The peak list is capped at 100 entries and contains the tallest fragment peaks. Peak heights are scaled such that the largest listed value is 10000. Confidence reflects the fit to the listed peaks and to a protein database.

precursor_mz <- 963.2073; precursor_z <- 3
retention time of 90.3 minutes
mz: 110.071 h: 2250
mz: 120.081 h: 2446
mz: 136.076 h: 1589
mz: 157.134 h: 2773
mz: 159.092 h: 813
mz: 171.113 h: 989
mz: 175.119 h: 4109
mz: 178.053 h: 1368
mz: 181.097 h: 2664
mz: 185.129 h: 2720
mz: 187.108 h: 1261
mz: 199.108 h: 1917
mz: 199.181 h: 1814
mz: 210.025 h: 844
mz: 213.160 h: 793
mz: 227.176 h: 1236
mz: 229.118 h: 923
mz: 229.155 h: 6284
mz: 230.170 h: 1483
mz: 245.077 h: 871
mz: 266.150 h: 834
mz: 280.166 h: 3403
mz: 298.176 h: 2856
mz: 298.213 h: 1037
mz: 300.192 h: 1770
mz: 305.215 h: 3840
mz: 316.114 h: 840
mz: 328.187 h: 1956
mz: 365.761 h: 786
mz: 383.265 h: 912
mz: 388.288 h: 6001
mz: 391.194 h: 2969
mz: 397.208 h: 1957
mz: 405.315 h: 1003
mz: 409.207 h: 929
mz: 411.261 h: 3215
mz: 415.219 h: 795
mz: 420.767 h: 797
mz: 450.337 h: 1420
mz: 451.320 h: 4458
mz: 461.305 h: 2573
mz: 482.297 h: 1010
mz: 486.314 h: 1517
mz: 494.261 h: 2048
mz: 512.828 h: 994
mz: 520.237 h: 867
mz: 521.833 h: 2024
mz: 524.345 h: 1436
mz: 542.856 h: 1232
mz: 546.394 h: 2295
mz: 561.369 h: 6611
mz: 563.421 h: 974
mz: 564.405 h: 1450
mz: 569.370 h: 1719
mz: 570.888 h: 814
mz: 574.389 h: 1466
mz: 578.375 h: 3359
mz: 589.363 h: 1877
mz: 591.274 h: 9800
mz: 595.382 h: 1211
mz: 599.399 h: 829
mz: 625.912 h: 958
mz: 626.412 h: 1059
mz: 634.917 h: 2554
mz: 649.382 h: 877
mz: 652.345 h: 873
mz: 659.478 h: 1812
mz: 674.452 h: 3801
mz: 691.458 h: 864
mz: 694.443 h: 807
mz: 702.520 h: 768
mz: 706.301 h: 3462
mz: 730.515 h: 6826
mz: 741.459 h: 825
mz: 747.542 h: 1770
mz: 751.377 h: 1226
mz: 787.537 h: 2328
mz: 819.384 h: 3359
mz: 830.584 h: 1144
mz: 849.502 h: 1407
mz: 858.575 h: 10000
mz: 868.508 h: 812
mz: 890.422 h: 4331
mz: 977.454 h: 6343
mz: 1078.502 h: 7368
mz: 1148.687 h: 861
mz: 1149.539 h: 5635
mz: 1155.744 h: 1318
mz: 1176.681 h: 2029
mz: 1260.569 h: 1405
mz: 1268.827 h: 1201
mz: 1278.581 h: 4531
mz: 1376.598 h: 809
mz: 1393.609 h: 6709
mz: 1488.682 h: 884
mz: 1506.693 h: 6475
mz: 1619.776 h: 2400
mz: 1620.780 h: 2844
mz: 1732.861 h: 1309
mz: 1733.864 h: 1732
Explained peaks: 157.134 = a2; 171.113 = int. PT-CO; 175.119 = y1; 181.097 = int. PT-H2O; 185.129 = b2; 199.108 = int. PT; 199.181 = int. LI-CO; 213.160 = int. VL; 227.176 = int. LI; 229.118 = int. LD; 245.077 = int. DE; 280.166 = int. PTV-H2O; 298.176 = int. PTV; 298.213 = b3; 305.215 = tag ion; 316.114 = int. DEA; 365.761 = b4++; 391.194 = y3; 411.261 = int. PTVL; 520.237 = y4; 524.345 = int. PTVLI; 546.394 = int. IK[TMTpro]; 561.369 = int. K[TMTpro]Q; 569.370 = b8-H2O++; 578.375 = b8++; 591.274 = y5; 625.912 = b9-H2O++; 626.412 = b9-H2O++ iso1; 634.917 = b9++; 659.478 = int. LIK[TMTpro]; 674.452 = int. IK[TMTpro]Q; 691.458 = b10++; 702.520 = a4; 706.301 = y6; 730.515 = b4; 787.537 = int. LIK[TMTpro]Q; 819.384 = y7; 830.584 = a5; 858.575 = b5; 890.422 = y8; 977.454 = y9; 1078.502 = y10; 1149.539 = y11; 1155.744 = b8; 1260.569 = y12-H2O; 1268.827 = b9; 1278.581 = y12; 1393.609 = y13; 1488.682 = y14-H2O; 1506.693 = y14; 1619.776 = y15; 1620.780 = y15 iso1; 1732.861 = y16; 1733.864 = y16 iso1
Putative IDs:
1. ALIK[TMTpro]QPTVLILDEATSALDAESER [99%]
PTMs: a TMTpro tag on K4
Calculated monoisotopic mass: 2886.5875 Da
Precursor mass error: +4.4 ppm
Cleavages seen: 19 of 23
Neutral mass: 2886.600 Da

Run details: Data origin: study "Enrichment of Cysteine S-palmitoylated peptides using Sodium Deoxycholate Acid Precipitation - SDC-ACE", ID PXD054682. The study's record names Acyrthosiphon pisum and Mus musculus. Sample details: material: tissue membrane protein fraction (pooled TMT mix of six tissues); tmt channels: kidney, heart, brain, liver, brown adipose tissue, white adipose tissue (2 replicates each), tissue mixture; extract: SDC-ACE enriched de-palmitoylated peptides; method: TMTpro labelling, high pH RP fractionation, Orbitrap Exploris 480, HCD; fraction: high pH fraction 04. Protein digestion was performed with trypsin. Note that fragmentation was by HCD.